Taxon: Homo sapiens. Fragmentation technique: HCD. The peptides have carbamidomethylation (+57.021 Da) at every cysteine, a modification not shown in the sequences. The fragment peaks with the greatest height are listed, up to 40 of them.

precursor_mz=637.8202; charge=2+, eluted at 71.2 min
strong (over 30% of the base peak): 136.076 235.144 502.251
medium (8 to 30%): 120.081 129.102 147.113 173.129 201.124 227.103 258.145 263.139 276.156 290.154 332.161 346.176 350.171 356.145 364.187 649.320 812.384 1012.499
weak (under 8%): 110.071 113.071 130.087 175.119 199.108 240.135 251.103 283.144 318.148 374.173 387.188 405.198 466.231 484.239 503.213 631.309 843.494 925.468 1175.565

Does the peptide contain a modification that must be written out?
No, nothing to report.

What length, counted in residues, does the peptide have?
10 residues in total.

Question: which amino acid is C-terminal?
K (lysine).

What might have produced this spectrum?
VYSLYFPEEK
Probability correct: 99%
Runners-up: n/a

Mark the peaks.
502.251 -> y4, 136.076 -> immonium Y, 235.144 -> a2, 649.320 -> y5, 276.156 -> y2, 356.145 -> internal PEE, 1012.499 -> y8, 263.139 -> b2, 812.384 -> y6, 364.187 -> internal YSL, 332.161 -> b3-18, 173.129 -> internal SL-28, 120.081 -> immonium F, 147.113 -> y1, 258.145 -> y2-18, 129.102 -> y1-18, 227.103 -> internal PE, 350.171 -> b3, 346.176 -> internal YSL-18, 201.124 -> internal SL, 925.468 -> y7, 484.239 -> y4-18, 130.087 -> y1-17, 405.198 -> y3, 387.188 -> y3-18, 374.173 -> internal FPE, 1175.565 -> y9, 631.309 -> y5-18, 251.103 -> internal YS, 503.213 -> internal FPEE, 199.108 -> internal PE-28

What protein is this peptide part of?
Translocation protein SEC63 homolog (SEC63, Q9UGP8), residues 638 to 647.

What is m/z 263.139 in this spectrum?
The signal at m/z 263.139 corresponds to b2, namely the first 2 residues (VY), charge 1+.

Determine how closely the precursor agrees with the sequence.
The computed m/z is 637.8188; the error is therefore +2.2 ppm.

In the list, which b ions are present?
b2 and b3.